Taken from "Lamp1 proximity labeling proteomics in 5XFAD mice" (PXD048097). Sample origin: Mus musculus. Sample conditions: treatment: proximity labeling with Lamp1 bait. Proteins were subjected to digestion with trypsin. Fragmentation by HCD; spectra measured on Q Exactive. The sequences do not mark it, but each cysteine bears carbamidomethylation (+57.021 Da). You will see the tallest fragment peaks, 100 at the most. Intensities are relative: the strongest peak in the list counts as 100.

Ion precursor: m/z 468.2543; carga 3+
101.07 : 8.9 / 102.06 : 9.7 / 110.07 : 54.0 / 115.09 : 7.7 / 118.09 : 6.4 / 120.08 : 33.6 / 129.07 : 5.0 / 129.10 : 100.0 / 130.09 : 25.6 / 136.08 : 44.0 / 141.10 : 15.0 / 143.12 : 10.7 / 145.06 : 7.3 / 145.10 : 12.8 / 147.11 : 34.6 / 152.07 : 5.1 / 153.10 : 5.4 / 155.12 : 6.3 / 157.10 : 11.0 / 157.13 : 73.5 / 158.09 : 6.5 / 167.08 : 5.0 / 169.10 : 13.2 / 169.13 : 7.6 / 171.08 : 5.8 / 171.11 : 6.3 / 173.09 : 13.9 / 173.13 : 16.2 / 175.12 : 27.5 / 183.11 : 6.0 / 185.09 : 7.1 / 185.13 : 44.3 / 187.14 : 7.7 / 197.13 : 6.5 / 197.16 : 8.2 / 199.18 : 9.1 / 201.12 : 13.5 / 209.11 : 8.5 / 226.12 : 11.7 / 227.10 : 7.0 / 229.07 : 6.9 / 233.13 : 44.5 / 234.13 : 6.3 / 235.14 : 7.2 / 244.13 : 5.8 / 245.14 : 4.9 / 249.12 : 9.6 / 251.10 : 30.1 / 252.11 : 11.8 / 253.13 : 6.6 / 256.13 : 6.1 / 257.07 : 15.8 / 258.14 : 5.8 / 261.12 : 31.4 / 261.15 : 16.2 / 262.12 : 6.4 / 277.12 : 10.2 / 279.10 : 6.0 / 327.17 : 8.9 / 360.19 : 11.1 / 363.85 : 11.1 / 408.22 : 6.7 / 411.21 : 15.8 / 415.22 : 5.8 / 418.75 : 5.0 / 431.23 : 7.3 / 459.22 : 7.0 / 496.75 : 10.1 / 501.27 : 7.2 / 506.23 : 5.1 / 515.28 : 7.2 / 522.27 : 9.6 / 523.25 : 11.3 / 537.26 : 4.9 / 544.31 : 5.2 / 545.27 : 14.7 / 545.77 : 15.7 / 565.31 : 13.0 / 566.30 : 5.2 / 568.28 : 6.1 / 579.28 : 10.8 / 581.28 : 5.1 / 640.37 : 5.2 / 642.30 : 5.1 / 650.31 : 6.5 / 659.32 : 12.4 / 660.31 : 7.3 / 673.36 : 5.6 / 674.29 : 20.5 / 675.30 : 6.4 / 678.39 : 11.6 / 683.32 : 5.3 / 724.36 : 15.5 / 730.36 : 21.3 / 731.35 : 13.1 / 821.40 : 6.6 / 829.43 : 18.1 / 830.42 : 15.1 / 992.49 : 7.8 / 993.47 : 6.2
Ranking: no confident match
Neutral mass: 1401.741 Da